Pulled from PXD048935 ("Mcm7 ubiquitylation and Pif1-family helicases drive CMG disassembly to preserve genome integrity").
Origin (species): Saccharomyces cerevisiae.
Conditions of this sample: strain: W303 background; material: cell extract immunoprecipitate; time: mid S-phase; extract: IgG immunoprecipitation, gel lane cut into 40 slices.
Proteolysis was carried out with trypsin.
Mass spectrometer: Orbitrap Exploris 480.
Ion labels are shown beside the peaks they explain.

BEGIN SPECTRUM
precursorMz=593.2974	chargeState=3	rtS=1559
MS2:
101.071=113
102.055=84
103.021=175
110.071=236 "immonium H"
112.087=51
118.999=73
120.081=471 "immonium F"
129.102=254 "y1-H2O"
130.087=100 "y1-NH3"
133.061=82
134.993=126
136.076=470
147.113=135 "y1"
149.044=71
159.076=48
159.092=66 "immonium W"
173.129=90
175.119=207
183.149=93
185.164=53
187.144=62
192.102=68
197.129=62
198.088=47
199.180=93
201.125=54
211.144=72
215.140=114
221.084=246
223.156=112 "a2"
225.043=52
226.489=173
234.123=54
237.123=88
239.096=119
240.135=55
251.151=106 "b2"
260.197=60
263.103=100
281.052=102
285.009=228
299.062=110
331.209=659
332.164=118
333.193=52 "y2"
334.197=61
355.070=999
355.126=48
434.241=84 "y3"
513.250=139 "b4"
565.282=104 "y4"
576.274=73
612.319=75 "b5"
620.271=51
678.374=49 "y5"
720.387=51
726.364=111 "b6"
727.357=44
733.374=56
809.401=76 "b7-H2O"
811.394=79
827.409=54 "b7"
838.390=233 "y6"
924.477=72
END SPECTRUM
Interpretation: HIFDVNTLC(+57.02)LMTWK (high)
Elemental formula: C81H124N20O21S2; Calculated monoisotopic mass: 1776.8691 Da; Matched intensity: 29%; Bonds covered: 11 of 13; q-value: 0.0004; Protein: Cell division control protein 53 (CDC53, Q12018); Order taken from the database: H1-I2, F3-D4